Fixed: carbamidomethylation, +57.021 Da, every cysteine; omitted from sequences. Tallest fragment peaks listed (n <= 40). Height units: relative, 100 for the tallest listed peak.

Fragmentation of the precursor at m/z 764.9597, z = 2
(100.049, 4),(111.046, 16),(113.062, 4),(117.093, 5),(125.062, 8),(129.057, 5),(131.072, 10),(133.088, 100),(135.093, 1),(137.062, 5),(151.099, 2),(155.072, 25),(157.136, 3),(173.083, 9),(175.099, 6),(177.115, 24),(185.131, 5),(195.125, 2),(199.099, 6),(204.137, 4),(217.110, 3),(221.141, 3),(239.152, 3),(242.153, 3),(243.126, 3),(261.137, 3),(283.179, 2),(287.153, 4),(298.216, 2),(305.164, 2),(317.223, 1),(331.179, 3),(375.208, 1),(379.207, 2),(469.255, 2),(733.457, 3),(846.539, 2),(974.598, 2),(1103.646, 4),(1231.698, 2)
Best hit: ALLQEQLTTTLIGK (prob. 0.90)
Elemental formula: C68H121N17O22; Calculated mass: 1527.8872 Da; Precursor error: +11.5 ppm; Intensity explained: 10%; Bonds covered: 8 of 13; Protein: Bifunctional ligase/repressor BirA (birA, A0A7Z8CZF4); Organism: Carnobacterium divergens; Neutral mass: 1527.905 Da; Residues the ladder does not order: A1-L2, T8-L11, G13-K14
Peaks accounted for: 157.136 is a2; 185.131 is b2; 204.137 is y2; 298.216 is b3; 317.223 is y3; 733.457 is y7; 846.539 is y8; 974.598 is y9; 1103.646 is y10; 1231.698 is y11

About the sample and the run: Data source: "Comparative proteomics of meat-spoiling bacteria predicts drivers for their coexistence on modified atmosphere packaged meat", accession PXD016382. The sample: material: bacterial cells; medium: meat simulation medium; time: exponential growth phase. The peptides come from proteins digested with trypsin. These are HCD spectra acquired on Q Exactive HF-X.